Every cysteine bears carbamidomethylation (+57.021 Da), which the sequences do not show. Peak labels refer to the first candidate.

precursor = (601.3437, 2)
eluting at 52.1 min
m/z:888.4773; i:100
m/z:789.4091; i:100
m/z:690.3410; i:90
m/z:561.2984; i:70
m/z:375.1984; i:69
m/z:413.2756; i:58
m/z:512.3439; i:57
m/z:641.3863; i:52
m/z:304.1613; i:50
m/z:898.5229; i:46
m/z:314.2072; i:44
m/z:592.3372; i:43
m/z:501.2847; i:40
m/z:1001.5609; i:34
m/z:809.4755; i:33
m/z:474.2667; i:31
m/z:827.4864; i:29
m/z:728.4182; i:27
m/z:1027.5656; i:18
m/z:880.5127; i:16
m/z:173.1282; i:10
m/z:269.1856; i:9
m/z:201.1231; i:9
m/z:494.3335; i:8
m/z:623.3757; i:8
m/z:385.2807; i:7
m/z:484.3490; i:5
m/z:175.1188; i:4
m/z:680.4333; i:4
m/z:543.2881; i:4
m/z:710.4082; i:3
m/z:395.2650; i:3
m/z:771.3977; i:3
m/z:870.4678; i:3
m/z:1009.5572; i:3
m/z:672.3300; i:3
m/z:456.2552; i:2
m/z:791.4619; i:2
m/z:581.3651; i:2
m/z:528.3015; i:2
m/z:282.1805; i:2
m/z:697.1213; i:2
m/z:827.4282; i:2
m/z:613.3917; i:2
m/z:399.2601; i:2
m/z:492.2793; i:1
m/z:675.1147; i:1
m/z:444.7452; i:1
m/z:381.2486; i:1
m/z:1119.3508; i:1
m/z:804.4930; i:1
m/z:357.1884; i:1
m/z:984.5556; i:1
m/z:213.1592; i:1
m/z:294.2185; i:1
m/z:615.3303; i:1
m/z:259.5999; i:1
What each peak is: 173.1282 a2, 175.1188 y1, 201.1231 b2, 213.1592 int IV, 304.1613 y2, 314.2072 b3, 357.1884 y3-H2O, 375.1984 y3, 385.2807 a4, 395.2650 b4-H2O, 413.2756 b4, 444.7452 y8^2, 456.2552 y4-H2O, 474.2667 y4, 484.3490 a5, 492.2793 y9-H2O^2, 494.3335 b5-H2O, 501.2847 y9^2, 512.3439 b5, 543.2881 y5-H2O, 561.2984 y5, 592.3372 precursor-H2O^2, 613.3917 a6, 623.3757 b6-H2O, 641.3863 b6, 672.3300 y6-H2O, 690.3410 y6, 710.4082 b7-H2O, 728.4182 b7, 771.3977 y7-H2O, 789.4091 y7, 809.4755 b8-H2O, 827.4864 b8, 870.4678 y8-H2O, 880.5127 b9-H2O, 888.4773 y8, 898.5229 b9, 1001.5609 y9, 1009.5572 b10-H2O, 1027.5656 b10
Top candidate: SLIVVESVAER (prob. 0.99)
PTMs: none; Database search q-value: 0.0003; Observed mass: 1200.673 Da; Order not fixed by the main ion series: S1-L2

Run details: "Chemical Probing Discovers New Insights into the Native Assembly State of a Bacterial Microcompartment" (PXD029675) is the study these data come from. organism=Salmonella enterica subsp. enterica serovar Typhimurium str. LT2. Recorded for this sample: strain: LT2; treatment: DSSO cross-linker. The digesting enzyme was trypsin. The mass spectrometer used was Orbitrap Fusion Lumos, with CID as the fragmentation method.